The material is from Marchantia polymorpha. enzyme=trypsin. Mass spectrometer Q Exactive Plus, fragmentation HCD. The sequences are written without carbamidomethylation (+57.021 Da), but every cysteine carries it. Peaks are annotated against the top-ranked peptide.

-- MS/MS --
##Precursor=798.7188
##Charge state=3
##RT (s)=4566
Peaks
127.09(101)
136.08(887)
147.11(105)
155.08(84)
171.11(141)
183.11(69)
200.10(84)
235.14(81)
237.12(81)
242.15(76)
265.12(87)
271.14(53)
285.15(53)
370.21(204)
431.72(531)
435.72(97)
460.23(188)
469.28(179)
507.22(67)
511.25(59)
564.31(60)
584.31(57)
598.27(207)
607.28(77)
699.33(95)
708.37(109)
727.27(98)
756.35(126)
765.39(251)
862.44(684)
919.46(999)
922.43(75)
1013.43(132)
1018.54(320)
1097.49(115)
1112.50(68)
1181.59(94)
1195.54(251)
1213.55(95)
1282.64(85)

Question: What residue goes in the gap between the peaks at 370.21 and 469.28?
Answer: Gap 99.07: valine (V), residue mass 99.07.

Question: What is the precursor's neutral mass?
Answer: A neutral mass of 2393.135 Da follows from (m/z − 1.00728) × 3.

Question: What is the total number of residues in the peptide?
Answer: Residues: 24.

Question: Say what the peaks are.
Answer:
- y1 +K, 147.11
- y5, 564.31
- y7 +GS, 708.37
- y8 +G, 765.39
- y9 +P, 862.44
- y9 2+, 431.72
- y10 +G, 919.46
- y10 2+, 460.23
- y11 +V, 1018.54
- y12 +Y, 1181.59
- y13 +T, 1282.64
- b2 +VA, 171.11
- b3 +A, 242.15
- b4 +Q, 370.21
- b5 +V, 469.28
- b6 +D, 584.31
- b7 +D, 699.33
- b8 +G, 756.35
- b10 +PC, 1013.43
- b11 +V, 1112.50
- b12 +T, 1213.55
- b12-H2O, 1195.54
- int(GP-CO), 127.09
- int(GP), 155.08
- int(AQ), 200.10
- int(TY-CO), 237.12
- int(TY), 265.12
- int(AAQ), 271.14
- Imm-Y, 136.08

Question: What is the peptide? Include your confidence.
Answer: VAAQVDDGPCVTYVGPGGSGNFVK
Confidence in the match: 99%

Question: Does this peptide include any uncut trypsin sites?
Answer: Zero.

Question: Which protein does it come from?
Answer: 6-phosphogluconate dehydrogenase, decarboxylating (Mp_6g16320, A0AAF6BSN3), residues 165 to 188.

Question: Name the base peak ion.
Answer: m/z: 919.46 | Ion: y10 | Description: the last 10 residues (GPGGSGNFVK), charge 1+